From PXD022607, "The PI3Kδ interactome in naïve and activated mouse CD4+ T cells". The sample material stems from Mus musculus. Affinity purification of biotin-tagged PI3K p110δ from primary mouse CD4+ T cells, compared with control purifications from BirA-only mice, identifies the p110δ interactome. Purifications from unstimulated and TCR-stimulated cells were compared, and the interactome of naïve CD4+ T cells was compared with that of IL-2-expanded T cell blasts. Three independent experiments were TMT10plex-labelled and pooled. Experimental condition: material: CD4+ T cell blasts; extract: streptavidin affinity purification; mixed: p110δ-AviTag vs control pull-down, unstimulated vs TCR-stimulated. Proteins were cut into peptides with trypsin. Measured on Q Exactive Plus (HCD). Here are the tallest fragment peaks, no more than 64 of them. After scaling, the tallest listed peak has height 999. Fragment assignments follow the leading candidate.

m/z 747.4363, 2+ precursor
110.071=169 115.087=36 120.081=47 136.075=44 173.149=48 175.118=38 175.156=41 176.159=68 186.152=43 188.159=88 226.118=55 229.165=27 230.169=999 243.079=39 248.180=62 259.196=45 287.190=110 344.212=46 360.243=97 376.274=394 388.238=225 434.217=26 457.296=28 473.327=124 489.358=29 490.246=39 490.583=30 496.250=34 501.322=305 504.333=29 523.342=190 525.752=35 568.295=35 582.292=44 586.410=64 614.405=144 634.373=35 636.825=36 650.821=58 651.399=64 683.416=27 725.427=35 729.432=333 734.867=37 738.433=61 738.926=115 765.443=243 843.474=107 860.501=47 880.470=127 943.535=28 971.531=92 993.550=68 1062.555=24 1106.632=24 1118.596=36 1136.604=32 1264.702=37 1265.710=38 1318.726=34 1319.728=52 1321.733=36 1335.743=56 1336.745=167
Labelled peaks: 120.081 immonium F | 230.169 cleaved tag | 259.196 a1 | 287.190 b1 | 360.243 a2 | 376.274 y1 | 388.238 b2 | 473.327 a3 | 501.322 b3 | 523.342 y2 | 586.410 a4 | 614.405 b4 | 634.373 y3-17 | 651.399 y3 | 729.432 b5 | 738.433 prec-18(2+) | 738.926 prec-17(2+) | 765.443 y4 | 843.474 b6 | 880.470 y5 | 943.535 a7 | 971.531 b7 | 993.550 y6 | 1106.632 y7 | 1118.596 b8
Putative peptide: (+229.16)-GTLIDNQFK(+229.16)
Confidence: 99%
Molecular formula: C62[13C]8H114N14[15N]2O19 | Monoisotopic mass: 1492.8655 Da | Precursor mass error: -5.0 ppm | Bonds covered: 8 of 8 | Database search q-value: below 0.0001 | Protein match: STING ER exit protein (Steep1, Q8VDP2) | Order not shown by the fragments: none